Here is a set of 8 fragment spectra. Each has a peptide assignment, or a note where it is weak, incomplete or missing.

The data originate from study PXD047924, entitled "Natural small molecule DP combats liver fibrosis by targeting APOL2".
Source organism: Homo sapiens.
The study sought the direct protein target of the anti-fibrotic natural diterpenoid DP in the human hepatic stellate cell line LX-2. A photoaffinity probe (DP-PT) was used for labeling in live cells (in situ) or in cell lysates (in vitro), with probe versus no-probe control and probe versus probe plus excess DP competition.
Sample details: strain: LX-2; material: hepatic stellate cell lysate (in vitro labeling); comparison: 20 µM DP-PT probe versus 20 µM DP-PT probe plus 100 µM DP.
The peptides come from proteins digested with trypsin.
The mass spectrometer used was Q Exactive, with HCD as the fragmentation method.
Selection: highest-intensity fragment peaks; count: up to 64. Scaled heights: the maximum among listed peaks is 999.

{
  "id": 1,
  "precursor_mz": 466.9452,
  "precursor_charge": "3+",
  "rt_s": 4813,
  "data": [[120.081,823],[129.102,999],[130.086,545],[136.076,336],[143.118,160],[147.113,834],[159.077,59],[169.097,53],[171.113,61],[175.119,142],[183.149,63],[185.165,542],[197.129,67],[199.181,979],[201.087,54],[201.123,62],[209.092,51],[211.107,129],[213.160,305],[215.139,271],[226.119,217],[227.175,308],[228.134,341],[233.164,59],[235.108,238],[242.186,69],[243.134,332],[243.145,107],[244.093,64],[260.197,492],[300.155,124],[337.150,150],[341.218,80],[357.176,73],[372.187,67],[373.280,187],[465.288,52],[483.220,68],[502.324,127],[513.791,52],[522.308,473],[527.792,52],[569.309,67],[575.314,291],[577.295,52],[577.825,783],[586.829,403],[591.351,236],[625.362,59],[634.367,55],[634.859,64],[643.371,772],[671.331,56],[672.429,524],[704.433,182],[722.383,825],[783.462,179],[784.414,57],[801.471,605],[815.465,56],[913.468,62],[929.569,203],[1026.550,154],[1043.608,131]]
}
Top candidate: ILENKEGLELLK
Confidence: 0.99
Not ruled out: none in contention
Mods: none; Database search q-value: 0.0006; Measured neutral mass: 1397.814 Da; Termini: one end was not made by the enzyme
Peak assignments: 129.102 (y1-18); 130.086 (y1-17); 143.118 (internal GL-28); 147.113 (y1); 171.113 (internal GL); 199.181 (a2); 215.139 (internal LE-28); 227.175 (b2); 242.186 (y2-18); 243.134 (internal LE); 243.145 (internal NK); 244.093 (internal EN); 260.197 (y2); 300.155 (internal EGL); 357.176 (internal LEN); 372.187 (internal ENK); 373.280 (y3); 465.288 (y8^2); 502.324 (y4); 513.791 (y9-17^2); 522.308 (y9^2); 577.825 (y10-18^2); 586.829 (y10^2); 634.367 (y11-18^2); 634.859 (y11-17^2); 643.371 (y11^2); 672.429 (y6); 783.462 (y7-18); 784.414 (b7); 801.471 (y7); 929.569 (y8); 1026.550 (b9); 1043.608 (y9)

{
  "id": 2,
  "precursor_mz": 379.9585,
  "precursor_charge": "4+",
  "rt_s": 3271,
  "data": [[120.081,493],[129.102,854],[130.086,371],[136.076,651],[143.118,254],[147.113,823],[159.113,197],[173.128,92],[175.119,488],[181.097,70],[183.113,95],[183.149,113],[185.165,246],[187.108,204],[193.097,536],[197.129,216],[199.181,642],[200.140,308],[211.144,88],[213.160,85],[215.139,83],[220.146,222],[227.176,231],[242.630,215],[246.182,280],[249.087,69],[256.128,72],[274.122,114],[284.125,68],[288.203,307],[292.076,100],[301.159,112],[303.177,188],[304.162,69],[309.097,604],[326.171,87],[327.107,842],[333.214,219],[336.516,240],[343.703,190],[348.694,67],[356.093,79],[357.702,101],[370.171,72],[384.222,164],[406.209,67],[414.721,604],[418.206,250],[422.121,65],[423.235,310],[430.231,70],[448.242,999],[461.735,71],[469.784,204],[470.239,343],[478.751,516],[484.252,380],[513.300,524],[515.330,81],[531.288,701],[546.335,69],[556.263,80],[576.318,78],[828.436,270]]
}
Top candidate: GYK[+14.0157]HTLNQIDSVK
Confidence: 0.80
Not ruled out: anything else [0.20]
Measured neutral mass: 1515.805 Da
Peak assignments: 129.102 (y1-18); 130.086 (y1-17); 136.076 (imm Y); 147.113 (y1); 193.097 (a2); 246.182 (y2); 301.159 (b5^2); 333.214 (y3); 348.694 (b6-18^2); 357.702 (b6^2); 406.209 (b7-17^2); 414.721 (b7^2); 430.231 (y4-18); 448.242 (y4); 470.239 (b8-17^2); 478.751 (b8^2); 828.436 (b7)

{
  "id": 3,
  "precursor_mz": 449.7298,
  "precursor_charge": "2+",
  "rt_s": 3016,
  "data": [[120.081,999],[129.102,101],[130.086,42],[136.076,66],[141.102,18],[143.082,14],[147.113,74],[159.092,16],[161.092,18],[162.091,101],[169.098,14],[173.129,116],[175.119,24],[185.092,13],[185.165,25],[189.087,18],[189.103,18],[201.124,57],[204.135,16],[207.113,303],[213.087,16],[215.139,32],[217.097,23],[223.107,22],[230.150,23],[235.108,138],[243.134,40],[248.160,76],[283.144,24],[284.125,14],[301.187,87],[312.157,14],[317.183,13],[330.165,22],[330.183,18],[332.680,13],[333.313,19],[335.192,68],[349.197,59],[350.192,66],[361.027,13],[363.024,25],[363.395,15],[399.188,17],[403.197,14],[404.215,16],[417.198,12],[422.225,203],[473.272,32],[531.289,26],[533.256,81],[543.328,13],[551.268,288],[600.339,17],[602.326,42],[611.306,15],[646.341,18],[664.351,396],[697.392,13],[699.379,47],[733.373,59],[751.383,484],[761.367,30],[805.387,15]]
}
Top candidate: FSIESSTK
Confidence: 0.99
Not ruled out: none in contention
Mods: none; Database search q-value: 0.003; Measured neutral mass: 897.445 Da; Termini: one end was not made by the enzyme
Peak assignments: 120.081 (imm F); 129.102 (y1-18); 130.086 (y1-17); 147.113 (y1); 161.092 (internal ST-28); 173.129 (internal SI-28); 189.087 (internal ST); 201.124 (internal SI); 207.113 (a2); 215.139 (internal IE-28); 217.097 (b2-18); 230.150 (y2-18); 235.108 (b2); 243.134 (internal IE); 248.160 (y2); 312.157 (internal SIE-18); 317.183 (y3-18); 330.165 (internal SIE); 330.183 (b3-18); 332.680 (y6^2); 335.192 (y3); 404.215 (y4-18); 417.198 (internal SIES); 422.225 (y4); 533.256 (y5-18); 551.268 (y5); 646.341 (y6-18); 664.351 (y6); 733.373 (y7-18); 751.383 (y7)

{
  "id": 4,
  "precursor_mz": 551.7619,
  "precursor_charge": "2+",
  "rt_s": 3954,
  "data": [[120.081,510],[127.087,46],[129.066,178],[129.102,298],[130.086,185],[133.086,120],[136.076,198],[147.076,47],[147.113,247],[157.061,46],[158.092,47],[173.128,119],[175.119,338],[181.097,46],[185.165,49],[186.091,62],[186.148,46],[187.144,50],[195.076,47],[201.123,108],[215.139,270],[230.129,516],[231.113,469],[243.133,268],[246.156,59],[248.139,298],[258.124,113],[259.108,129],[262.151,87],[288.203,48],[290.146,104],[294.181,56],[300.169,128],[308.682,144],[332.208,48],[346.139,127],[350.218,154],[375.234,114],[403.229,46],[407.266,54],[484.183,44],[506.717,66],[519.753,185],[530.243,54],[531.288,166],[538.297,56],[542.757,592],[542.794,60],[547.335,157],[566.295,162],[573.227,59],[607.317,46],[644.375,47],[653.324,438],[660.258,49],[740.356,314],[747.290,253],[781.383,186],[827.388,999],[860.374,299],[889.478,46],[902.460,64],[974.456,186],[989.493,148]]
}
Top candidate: QFSSSYLS[+27.9949]R
Confidence: 0.45
Not ruled out: QFSSS[+27.9949]YLSR [0.40]; anything else [0.15]
Measured neutral mass: 1101.509 Da
Peak assignments, taking the likeliest candidate: 120.081 (imm F); 136.076 (imm Y); 158.092 (y1-17); 175.119 (y1); 248.139 (a2); 258.124 (b2-18); 259.108 (b2-17); 290.146 (y2); 346.139 (b3-17); 403.229 (y3); 542.757 (prec-18^2); 566.295 (y4); 653.324 (y5); 740.356 (y6); 827.388 (y7); 974.456 (y8)

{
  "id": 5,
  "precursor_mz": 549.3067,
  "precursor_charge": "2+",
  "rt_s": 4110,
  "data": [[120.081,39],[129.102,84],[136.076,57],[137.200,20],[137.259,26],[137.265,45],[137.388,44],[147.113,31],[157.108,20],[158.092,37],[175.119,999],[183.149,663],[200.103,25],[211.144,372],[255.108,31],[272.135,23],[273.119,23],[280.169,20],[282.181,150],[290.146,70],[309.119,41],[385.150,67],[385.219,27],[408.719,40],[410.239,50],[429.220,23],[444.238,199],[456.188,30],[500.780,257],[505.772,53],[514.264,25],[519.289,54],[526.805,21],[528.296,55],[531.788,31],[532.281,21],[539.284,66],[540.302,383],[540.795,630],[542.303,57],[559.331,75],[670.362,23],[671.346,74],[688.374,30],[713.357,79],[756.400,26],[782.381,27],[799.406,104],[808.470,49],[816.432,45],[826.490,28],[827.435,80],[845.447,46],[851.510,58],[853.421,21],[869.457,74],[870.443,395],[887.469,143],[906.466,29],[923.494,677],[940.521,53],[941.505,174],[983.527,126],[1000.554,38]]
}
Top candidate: PLAQELRDR
Confidence: 0.99
Not ruled out: none in contention
Mods: none; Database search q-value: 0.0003; Measured neutral mass: 1096.599 Da; Termini: one end was not made by the enzyme
Peak assignments: 157.108 (y1-18); 158.092 (y1-17); 175.119 (y1); 183.149 (a2); 200.103 (internal AQ); 211.144 (b2); 272.135 (y2-18); 273.119 (y2-17); 280.169 (y4^2); 282.181 (b3); 290.146 (y2); 385.219 (internal LRD); 408.719 (y6^2); 410.239 (b4); 429.220 (y3-17); 444.238 (y7^2); 500.780 (y8^2); 514.264 (internal ELRD); 539.284 (b5); 540.302 (prec-18^2); 540.795 (prec-17^2); 542.303 (y4-17); 559.331 (y4); 670.362 (y5-18); 671.346 (y5-17); 688.374 (y5); 799.406 (y6-17); 808.470 (b7); 816.432 (y6); 869.457 (y7-18); 870.443 (y7-17); 887.469 (y7); 906.466 (b8-17); 923.494 (b8); 983.527 (y8-17); 1000.554 (y8)

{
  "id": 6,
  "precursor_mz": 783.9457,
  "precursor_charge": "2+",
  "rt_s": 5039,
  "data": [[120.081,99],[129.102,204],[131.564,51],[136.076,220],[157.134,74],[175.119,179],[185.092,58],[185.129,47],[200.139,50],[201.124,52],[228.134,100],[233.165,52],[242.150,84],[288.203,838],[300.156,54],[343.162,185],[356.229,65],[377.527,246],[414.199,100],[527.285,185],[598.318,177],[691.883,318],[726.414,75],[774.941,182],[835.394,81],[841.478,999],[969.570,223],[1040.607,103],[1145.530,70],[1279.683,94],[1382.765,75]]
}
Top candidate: ALGEK[+27.9949]AKPVLEDLR
Confidence: 0.90
Not ruled out: none in contention
Mods: formylation on K5; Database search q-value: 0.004; Measured neutral mass: 1565.877 Da
Peak assignments: 157.134 (a2); 175.119 (y1); 185.129 (b2); 200.139 (internal AK); 228.134 (internal K[+27.9949]A); 242.150 (b3); 288.203 (y2); 300.156 (internal LGE); 343.162 (internal GEK[+27.9949]); 356.229 (internal K[+27.9949]AK); 414.199 (internal GEK[+27.9949]A); 527.285 (b5); 598.318 (b6); 691.883 (y12^2); 726.414 (b7); 774.941 (prec-18^2); 841.478 (y7); 969.570 (y8); 1040.607 (y9); 1279.683 (b12); 1382.765 (y12)

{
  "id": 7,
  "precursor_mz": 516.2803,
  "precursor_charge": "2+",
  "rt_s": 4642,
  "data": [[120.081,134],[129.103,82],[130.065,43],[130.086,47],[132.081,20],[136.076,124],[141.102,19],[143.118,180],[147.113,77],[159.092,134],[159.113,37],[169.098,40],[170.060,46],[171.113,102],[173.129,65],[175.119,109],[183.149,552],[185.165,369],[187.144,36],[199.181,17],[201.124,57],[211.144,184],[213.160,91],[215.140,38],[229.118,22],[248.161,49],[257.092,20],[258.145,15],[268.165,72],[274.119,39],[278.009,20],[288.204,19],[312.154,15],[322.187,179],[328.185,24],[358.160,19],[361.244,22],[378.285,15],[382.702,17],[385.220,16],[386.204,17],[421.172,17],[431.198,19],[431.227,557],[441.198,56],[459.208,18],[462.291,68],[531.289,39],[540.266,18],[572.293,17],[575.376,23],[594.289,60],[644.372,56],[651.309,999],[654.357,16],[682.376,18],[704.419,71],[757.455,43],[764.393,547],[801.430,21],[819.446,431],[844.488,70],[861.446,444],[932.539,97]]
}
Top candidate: VAPLGE[+14.0157]EFR
Confidence: 0.45
Not ruled out: VAPLGEE[+14.0157]FR [0.45]
Measured neutral mass: 1030.546 Da
Peak assignments, taking the likeliest candidate: 120.081 (imm F); 141.102 (internal AP-28); 143.118 (a2); 169.098 (internal AP); 171.113 (b2); 175.119 (y1); 183.149 (internal PL-28); 211.144 (internal PL); 268.165 (b3); 322.187 (y2); 382.702 (y6^2); 431.227 (y7^2); 540.266 (internal PLGE[+14.0157]E); 594.289 (y4); 651.309 (y5); 764.393 (y6); 861.446 (y7)

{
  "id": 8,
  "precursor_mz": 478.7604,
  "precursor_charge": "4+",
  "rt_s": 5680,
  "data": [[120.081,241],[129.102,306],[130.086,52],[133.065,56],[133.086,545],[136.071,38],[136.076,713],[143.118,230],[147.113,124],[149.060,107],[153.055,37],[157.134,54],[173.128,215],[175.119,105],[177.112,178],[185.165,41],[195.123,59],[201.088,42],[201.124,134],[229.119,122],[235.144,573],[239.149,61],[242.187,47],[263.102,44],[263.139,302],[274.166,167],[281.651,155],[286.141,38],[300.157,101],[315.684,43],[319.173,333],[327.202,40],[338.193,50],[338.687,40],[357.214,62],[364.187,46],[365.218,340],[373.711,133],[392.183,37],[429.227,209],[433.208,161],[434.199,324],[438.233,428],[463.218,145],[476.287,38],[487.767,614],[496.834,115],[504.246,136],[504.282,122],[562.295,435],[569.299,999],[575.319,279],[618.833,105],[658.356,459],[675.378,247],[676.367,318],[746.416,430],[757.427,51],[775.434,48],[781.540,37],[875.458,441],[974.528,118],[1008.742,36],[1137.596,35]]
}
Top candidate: VK[+14.0157]DFATVYVEAIKDSGR
Confidence: 0.85
Not ruled out: anything else [0.15]
Mods: methylation on K2; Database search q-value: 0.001; Measured neutral mass: 1911.012 Da
Peak assignments: 120.081 (imm F); 136.076 (imm Y); 173.128 (internal TV-28); 175.119 (y1); 201.088 (internal EA); 201.124 (internal TV); 229.119 (internal VE); 235.144 (internal VY-28); 242.187 (b2); 263.102 (internal DF); 263.139 (internal VY); 281.651 (y5^2); 300.157 (internal VEA); 319.173 (y3); 338.193 (y6^2); 338.687 (b6^2); 357.214 (b3); 364.187 (internal TVY); 373.711 (y7^2); 392.183 (internal YVE); 429.227 (y8-18^2); 434.199 (y4); 438.233 (y8^2); 463.218 (internal YVEA); 476.287 (a4); 487.767 (y9^2); 504.282 (b4); 562.295 (y5); 569.299 (y10^2); 575.319 (b5); 618.833 (y11^2); 658.356 (b6-18); 675.378 (y6); 676.367 (b6); 746.416 (y7); 757.427 (b7-18); 775.434 (b7); 875.458 (y8); 974.528 (y9); 1137.596 (y10)